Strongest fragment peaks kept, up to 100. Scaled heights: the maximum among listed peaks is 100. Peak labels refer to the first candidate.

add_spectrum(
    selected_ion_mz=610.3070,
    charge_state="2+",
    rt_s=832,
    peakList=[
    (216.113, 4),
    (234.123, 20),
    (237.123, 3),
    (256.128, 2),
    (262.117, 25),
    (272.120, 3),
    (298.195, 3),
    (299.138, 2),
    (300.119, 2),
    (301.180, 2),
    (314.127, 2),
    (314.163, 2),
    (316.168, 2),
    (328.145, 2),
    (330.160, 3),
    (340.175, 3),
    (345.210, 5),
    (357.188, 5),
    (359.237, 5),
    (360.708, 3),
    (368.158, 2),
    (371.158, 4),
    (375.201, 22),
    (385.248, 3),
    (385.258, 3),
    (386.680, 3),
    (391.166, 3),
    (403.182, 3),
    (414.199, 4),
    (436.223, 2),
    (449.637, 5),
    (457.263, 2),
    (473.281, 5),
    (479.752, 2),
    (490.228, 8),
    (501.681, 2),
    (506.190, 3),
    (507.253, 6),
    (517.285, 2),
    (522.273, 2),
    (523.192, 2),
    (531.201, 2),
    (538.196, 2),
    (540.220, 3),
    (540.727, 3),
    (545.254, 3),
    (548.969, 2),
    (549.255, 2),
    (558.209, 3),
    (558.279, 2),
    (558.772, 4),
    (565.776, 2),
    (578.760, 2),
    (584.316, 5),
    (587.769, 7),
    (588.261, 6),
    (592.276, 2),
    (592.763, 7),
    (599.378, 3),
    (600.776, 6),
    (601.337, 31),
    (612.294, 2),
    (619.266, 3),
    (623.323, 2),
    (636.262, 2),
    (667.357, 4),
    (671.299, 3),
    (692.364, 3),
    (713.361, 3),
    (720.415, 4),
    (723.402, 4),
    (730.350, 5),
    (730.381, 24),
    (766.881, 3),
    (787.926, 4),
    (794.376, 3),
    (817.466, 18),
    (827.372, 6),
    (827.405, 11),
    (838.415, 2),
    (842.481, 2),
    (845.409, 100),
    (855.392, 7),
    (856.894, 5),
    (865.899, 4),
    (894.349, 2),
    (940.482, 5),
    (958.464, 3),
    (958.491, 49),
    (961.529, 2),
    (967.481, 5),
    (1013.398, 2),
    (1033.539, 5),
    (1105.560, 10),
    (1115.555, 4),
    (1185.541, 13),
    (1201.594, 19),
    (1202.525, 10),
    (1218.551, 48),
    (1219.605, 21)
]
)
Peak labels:
ion	m/z
a2+	234.123
b2+	262.117
b3-H2O+	357.188
y3+	359.237
b3+	375.201
y7-H2O++	414.199
y4+	473.281
y8++	479.752
b4+	490.228
y5-NH3+	584.316
y5+	601.337
b5+	619.266
y6-NH3+	713.361
y6+	730.381
y7-H2O+	827.405
y7+	845.409
y8-H2O+	940.482
y8+	958.491
y9+	1105.560
parent+	1219.605
First choice: NFIDEQNAIR
Certainty: 99%
Formula: C52H82N16O18
Precursor mass error: +0.1 ppm
Source protein: Factor arrest protein 3 (FAR3, P46671)
Position in protein: 114-123
Taxon: Saccharomyces cerevisiae
Order not fixed by the main ion series: A8-R10

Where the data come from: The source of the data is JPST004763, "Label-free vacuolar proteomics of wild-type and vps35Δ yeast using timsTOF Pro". The material is from Saccharomyces cerevisiae. Vacuoles were isolated from wild-type and vps35 deletion Saccharomyces cerevisiae grown to stationary phase and analysed by label-free proteomics. The aim was to identify retromer cargoes that accumulate in vacuoles when the retromer subunit Vps35 is missing. The sample: strain: BY4741; material: isolated vacuoles; genotype: vps35 deletion; time: stationary phase. Cleaved with trypsin. The spectra were recorded on timsTOF Pro.